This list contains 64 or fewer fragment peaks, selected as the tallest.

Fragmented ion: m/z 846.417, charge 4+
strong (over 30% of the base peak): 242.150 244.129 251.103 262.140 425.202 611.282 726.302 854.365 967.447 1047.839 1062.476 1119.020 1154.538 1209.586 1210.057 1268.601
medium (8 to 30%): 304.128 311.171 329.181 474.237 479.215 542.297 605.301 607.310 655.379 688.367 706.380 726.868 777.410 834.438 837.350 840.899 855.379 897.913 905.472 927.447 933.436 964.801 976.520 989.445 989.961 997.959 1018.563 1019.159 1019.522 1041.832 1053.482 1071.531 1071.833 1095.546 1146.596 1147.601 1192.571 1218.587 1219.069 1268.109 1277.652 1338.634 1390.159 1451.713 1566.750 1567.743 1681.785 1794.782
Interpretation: (+57.02)-LASYLDKVQALEEANNDLENKIQDWYDK [0.80]; or something else [0.20]
Fragment assignments:
- 242.15: b2
- 244.13: y2-H2O
- 251.10: int SY
- 262.14: y2
- 311.17: b3-H2O
- 329.18: b3
- 425.20: y3
- 474.24: b4-H2O
- 479.22: int SYLD
- 605.30: y9^2+
- 611.28: y4
- 726.30: y5
- 837.35: y6-NH3
- 840.90: y13^2+
- 854.37: y6
- 897.91: y14^2+
- 933.44: y15^2+
- 967.45: y7
- 989.45: y16-NH3^2+
- 997.96: y16^2+
- 1047.84: y26^3+
- 1053.48: y17-H2O^2+
- 1062.48: y17^2+
- 1071.53: y27^3+
- 1095.55: y8
- 1119.02: y18^2+
- 1154.54: y19^2+
- 1192.57: y9-NH3
- 1209.59: y9
- 1210.06: y20-NH3^2+
- 1268.11: y21^2+
- 1268.60: y21^2+ isotope
- 1338.63: y10
- 1451.71: y11
- 1566.75: y12
- 1567.74: y12 isotope

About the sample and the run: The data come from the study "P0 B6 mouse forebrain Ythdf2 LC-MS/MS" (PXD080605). The origin of the sample is Mus musculus. Sample details: strain: C57BL/6; material: forebrain; time: postnatal day 0; genotype: wild type; treatment: Ythdf2 antibody pull-down; extract: co-immunoprecipitation, in-gel digest. Peptides were generated by digestion with trypsin. Fragmentation by HCD; spectra measured on Q Exactive Plus.